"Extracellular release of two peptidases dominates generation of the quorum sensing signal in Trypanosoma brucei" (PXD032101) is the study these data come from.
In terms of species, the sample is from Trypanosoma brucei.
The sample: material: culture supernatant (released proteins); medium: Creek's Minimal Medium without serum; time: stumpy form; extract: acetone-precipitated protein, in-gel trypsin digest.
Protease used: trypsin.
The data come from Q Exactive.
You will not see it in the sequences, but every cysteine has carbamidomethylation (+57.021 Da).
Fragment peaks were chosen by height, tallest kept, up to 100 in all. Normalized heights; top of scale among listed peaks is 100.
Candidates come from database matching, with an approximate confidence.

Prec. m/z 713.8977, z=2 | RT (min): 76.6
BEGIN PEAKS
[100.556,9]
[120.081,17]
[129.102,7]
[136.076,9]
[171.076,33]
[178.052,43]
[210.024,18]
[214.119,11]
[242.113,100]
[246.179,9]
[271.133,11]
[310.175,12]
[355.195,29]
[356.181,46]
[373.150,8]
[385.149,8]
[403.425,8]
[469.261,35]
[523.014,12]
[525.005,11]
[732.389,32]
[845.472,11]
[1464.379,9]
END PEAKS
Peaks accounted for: 129.102 [y1-H2O]; 171.076 [b2]; 214.119 [a3]; 242.113 [b3]; 355.195 [b4]; 732.389 [y8]; 845.472 [y9]
Rank 1: [+27.9949]-AAALNIIPSTTGAAK
Match probability: 40%
Other contenders: none of these (60%)
Measured neutral mass: 1425.781 Da